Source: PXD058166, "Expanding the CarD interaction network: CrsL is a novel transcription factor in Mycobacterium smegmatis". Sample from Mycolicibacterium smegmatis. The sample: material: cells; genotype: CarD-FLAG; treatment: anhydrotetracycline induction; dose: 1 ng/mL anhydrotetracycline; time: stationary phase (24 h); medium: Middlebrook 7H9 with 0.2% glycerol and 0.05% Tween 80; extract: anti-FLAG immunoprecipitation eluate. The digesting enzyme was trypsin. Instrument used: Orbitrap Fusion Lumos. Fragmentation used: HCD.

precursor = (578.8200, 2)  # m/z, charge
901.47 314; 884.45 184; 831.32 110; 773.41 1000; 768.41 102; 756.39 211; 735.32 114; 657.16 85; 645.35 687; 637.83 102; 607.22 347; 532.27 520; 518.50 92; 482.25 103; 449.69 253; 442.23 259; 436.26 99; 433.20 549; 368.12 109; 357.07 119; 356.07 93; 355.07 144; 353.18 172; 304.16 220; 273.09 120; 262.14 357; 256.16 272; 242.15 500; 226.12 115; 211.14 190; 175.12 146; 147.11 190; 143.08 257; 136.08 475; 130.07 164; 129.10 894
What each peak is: 175.12 = y1 | 304.16 = y2 | 433.20 = y3 | 532.27 = y4 | 645.35 = y5 | 773.41 = y6 | 901.47 = y7 | 143.08 = b2 | 256.16 = b3 | 756.39 = y6-NH3 | 884.45 = y7-NH3 | 442.23 = y7-H2O^2+ | 242.15 = internal-LQ
Best match: AALQQLVEER
Conf.: 99%
Modified residues: none
Molecular formula: C49H85N15O17
Calculated mass: 1155.6248 Da
Error: +0.6 ppm
Share of listed intensity explained: 53%
Backbone bonds with an ion: 8 of 9
Source protein: Conserved transmembrane protein (MSMEG_0959, A0QR24)
Location: 153-162
Taxon: Mycolicibacterium smegmatis
Observed mass: 1155.625 Da
Stretches of unproven order: none